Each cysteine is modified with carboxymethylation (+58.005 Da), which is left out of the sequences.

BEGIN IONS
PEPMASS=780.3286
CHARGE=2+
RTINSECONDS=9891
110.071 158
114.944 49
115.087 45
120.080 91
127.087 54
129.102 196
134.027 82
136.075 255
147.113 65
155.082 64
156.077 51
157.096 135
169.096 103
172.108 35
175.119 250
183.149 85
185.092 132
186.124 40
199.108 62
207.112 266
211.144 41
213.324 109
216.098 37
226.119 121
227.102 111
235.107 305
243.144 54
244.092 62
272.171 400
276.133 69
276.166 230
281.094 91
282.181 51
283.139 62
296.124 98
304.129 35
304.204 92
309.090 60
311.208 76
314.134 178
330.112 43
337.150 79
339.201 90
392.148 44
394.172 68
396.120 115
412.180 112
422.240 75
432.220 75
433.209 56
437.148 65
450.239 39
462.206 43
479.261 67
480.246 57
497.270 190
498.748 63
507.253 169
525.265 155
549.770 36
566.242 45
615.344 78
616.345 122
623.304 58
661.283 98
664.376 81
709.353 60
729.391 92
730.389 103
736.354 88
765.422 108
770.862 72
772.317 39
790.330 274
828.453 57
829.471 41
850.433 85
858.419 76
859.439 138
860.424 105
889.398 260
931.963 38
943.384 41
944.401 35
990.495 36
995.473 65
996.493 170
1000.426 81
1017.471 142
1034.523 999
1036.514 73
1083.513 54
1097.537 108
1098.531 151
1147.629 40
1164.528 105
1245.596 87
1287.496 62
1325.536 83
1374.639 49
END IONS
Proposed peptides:
* YACFQVENDQER - secure
Molecular formula: C65H94N18O25S | Precursor mass error: +4.4 ppm | Bonds covered: 8 of 11 | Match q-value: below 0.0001 | Order taken from the database: Y1-A2, N8-D9, Q10-E11
Annotated peaks:
y1: 175.119
y3: 432.220
y5: 661.283
y6: 790.330
y7: 889.398
y8: 1017.471
y9: 1164.528
y10: 1325.536
b2: 235.107
b3: 396.120
y6-18: 772.317
y8-17: 1000.426
a2: 207.112
internal CFQ: 437.148
imm. F: 120.080
imm. Y: 136.075

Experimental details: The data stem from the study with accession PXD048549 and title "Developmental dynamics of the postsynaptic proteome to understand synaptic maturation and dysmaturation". Species in the dataset: Callithrix jacchus and Mus musculus. The sample: health: normal; time: adult; extract: postsynaptic density fraction. The protease here was trypsin. Mass spectrometer: Q Exactive HF-X. Fragmentation method: HCD.